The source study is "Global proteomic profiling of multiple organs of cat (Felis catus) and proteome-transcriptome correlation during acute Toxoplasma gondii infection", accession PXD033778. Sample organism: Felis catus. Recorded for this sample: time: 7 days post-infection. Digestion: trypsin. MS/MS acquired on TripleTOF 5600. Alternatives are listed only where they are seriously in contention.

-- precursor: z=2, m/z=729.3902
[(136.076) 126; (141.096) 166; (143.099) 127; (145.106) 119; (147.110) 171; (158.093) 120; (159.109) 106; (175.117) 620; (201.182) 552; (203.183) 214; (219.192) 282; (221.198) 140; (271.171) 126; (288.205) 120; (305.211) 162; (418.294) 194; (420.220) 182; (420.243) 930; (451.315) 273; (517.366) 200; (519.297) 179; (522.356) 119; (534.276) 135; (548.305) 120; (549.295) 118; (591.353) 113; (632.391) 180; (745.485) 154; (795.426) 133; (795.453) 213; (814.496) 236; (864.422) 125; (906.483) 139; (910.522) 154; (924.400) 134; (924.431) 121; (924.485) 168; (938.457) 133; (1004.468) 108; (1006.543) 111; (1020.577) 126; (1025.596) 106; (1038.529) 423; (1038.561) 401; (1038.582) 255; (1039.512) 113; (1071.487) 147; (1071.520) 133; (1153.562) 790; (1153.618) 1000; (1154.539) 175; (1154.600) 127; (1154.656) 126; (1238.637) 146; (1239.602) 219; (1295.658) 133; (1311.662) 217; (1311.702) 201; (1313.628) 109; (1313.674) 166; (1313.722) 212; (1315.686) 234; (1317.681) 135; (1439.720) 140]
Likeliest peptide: [+304.2054]-DNEGFGFVLR 99%
Formula: C59[13C]7H100N17[15N]O19; Error: +2.8 ppm; Intensity explained: 32%; Bonds covered: 8 of 9; From protein: SH3 and multiple ankyrin repeat domains 2 (SHANK2, A0ABI7W471); Location: 632-641; Taxon: Felis catus; Observed mass: 1456.766 Da; Order not shown by the fragments: G4-F5
Peak identities: 420.243 is b1, 1153.562 is b8-NH3, 175.117 is y1, 1038.529 is y9, 795.453 is y7, 924.485 is y8, 305.211 is intact tag, 906.483 is y8-H2O, 534.276 is b2, 1071.520 is b7, 271.171 is y2-NH3, 924.431 is b6, 158.093 is y1-NH3, 288.205 is y2, 591.353 is y5